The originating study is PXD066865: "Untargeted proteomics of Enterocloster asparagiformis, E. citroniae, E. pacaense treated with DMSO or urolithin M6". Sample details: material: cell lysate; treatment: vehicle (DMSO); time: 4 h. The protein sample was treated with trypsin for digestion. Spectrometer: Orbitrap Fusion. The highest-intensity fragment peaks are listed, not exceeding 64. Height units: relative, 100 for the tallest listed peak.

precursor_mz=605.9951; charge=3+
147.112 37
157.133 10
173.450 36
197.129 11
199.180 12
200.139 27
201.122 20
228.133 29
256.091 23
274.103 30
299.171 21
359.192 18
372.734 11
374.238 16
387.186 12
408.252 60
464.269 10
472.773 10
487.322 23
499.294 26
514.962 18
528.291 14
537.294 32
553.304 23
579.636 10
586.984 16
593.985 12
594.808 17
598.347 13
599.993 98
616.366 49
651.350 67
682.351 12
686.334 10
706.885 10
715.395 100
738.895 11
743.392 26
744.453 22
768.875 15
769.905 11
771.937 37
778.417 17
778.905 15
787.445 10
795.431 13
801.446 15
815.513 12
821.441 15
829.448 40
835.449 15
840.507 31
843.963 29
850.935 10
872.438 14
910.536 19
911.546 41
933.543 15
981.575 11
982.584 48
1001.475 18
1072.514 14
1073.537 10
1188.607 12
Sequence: GTDIKLDEEAKELGGLK, 99%
Elemental formula: C78H134N20O29
Error: +0.5 ppm
Share of listed intensity explained: 62%
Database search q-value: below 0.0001
Protein match: Protein translocase subunit SecA (secA, A0A3E2V460)
Species: Enterocloster citroniae
Fragment ions:
147.112 37 y1
157.133 10 unassigned
173.450 36 unassigned
197.129 11 unassigned
199.180 12 unassigned
200.139 27 internal AK
201.122 20 unassigned
228.133 29 internal LGG
256.091 23 b3-H2O
274.103 30 b3
299.171 21 unassigned
359.192 18 a4
372.734 11 y7²⁺
374.238 16 y4
387.186 12 b4
408.252 60 y8²⁺
464.269 10 unassigned
472.773 10 y9²⁺
487.322 23 y5
499.294 26 unassigned
514.962 18 y14³⁺
528.291 14 y10-H2O²⁺
537.294 32 y10²⁺
553.304 23 y15³⁺
579.636 10 unassigned
586.984 16 y16³⁺
593.985 12 unassigned
594.808 17 y11²⁺
598.347 13 unassigned
599.993 98 p-H2O³⁺
616.366 49 y6
651.350 67 y12²⁺
682.351 12 unassigned
686.334 10 unassigned
706.885 10 y13-NH3²⁺
715.395 100 y13²⁺
738.895 11 unassigned
743.392 26 b7
744.453 22 y7
768.875 15 unassigned
769.905 11 unassigned
771.937 37 y14²⁺
778.417 17 unassigned
778.905 15 unassigned
787.445 10 unassigned
795.431 13 unassigned
801.446 15 unassigned
815.513 12 unassigned
821.441 15 unassigned
829.448 40 y15²⁺
835.449 15 unassigned
840.507 31 unassigned
843.963 29 unassigned
850.935 10 unassigned
872.438 14 b8
910.536 19 unassigned
911.546 41 unassigned
933.543 15 unassigned
981.575 11 unassigned
982.584 48 unassigned
1001.475 18 b9
1072.514 14 b10
1073.537 10 unassigned
1188.607 12 y11